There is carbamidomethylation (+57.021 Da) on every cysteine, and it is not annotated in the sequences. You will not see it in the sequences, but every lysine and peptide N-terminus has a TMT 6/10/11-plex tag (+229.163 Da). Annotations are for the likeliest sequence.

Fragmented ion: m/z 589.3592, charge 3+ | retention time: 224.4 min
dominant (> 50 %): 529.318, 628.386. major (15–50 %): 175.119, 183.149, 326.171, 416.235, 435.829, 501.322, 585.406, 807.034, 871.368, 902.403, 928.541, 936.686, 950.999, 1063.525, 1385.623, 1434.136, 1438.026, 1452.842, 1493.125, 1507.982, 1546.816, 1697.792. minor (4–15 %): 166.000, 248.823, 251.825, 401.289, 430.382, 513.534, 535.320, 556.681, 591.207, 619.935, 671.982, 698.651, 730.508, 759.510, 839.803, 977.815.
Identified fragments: y1 at 175.119, int(PLD) at 326.171, y3 at 401.289, b2 at 416.235, a3 at 501.322, b3 at 529.318, y5 at 585.406, b4 at 628.386, y8 at 928.541
Suggested sequence: GELVPLDEVLALLR
Match confidence: very strong, 99%
Mass error: +0.3 ppm
Explained intensity: 41%
Protein match: adenylate kinase (MGAL_10B065799, A0A8B6BEU5)
Residues: 950-963
Organism: Mytilus galloprovincialis
Order not fixed by the main ion series: G1-E2, P5-L6, D7-V9, L10-A11

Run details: The sample under study is from Mytilus galloprovincialis. Sample details: material: oocytes; multiplexed conditions: seawater control, DMSO 1.5 M, ethylene glycol 1.5 M, each cryoprotectant with flash freezing or monitored slow freezing; fraction: 6. The proteins had been digested by trypsin. MS used: LTQ Orbitrap Elite.